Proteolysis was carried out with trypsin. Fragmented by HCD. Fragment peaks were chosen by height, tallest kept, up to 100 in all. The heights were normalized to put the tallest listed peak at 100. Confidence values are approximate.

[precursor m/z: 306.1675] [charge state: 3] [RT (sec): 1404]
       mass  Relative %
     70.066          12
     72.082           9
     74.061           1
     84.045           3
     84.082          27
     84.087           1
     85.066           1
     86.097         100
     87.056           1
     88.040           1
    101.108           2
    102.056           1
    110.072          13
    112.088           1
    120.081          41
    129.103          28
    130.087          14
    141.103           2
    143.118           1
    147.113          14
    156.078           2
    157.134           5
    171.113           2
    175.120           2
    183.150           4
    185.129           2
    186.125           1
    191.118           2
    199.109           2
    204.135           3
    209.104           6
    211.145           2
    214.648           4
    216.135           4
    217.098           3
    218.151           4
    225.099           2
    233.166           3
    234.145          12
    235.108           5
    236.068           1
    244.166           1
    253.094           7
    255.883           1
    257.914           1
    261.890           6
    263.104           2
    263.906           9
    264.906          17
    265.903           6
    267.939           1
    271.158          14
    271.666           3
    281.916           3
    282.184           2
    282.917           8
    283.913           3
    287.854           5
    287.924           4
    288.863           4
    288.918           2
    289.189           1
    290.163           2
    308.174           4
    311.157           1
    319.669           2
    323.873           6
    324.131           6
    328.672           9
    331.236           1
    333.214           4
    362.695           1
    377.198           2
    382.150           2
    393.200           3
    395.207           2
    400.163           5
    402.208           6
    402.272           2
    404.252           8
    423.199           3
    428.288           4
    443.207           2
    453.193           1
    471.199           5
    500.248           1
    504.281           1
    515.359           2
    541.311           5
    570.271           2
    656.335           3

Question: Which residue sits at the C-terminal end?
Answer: K, that is, lysine.

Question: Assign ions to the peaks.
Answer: y_1 +K = 147.11, y_1++ = 74.06, y_2 +S = 234.15, y_3 +V = 333.21, y_4 +A = 404.25, y_5 +H = 541.31, y_5++ = 271.16, y_6 +D = 656.34, y_6++ = 328.67, y_7++ +F = 402.21, y_1-H2O = 129.10, y_1-NH3 = 130.09, y_2-H2O = 216.14, y_6-H2O++ = 319.67, y_7-H2O++ = 393.20, a_2 = 233.17, internal AV-CO = 143.12, internal AV = 171.11, internal HA = 209.10, internal DH-CO = 225.10, internal FD-CO = 235.11, internal DH = 253.09, internal FD = 263.10, internal HAV = 308.17, internal DHA = 324.13, internal HAVS = 395.21, internal FDH = 400.16, internal DHAV = 423.20, internal FDHA = 471.20, V immonium = 72.08, K-NH3 immonium = 84.08, L/I immonium = 86.10, D immonium = 88.04, K immonium = 101.11, H immonium = 110.07, F immonium = 120.08

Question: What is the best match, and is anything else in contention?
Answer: LFDHAVSK
Match confidence: high, 99%

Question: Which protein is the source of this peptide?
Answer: Long-chain-fatty-acid--CoA ligase 4 (ACSL4, O60488), residues 82 to 89.

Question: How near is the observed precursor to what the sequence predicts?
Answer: Against the calculated m/z of 306.1677, the error is -0.8 ppm.

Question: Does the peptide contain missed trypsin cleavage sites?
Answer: The peptide contains none.

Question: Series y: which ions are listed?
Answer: y1, y2, y3, y4, y5, y6 and y7.